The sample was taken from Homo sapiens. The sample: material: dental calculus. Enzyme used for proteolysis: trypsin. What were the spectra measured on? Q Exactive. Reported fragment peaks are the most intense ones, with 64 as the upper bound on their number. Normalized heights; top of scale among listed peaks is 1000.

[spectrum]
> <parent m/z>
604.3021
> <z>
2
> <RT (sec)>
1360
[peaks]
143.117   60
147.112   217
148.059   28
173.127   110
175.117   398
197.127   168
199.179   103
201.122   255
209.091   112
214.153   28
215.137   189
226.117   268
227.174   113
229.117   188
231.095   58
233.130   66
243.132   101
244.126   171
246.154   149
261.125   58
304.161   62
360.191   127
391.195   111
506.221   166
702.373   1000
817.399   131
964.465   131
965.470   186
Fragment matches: 175.117 -> y(1) | 304.161 -> y(2) | 702.373 -> y(6) | 817.399 -> y(7) | 964.465 -> y(8) | 244.126 -> b(2) | 391.195 -> b(3) | 506.221 -> b(4) | 226.117 -> b(2)-H2O | 173.127 -> internal SL-CO | 197.127 -> internal LT-H2O | 201.122 -> internal SL | 215.137 -> internal LT | 231.095 -> internal TQ[Deamidated]
Best candidate: N[Deamidated]KFDPSLTQ[Deamidated]R
How sure: 99%
Other possibilities: n/a
Elemental formula: C52H82N14O19
Calculated monoisotopic mass: 1206.5881 Da
Mass error: +1.3 ppm
Intensity explained: 68%
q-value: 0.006
Organism: Homo sapiens
Precursor neutral mass: 1206.590 Da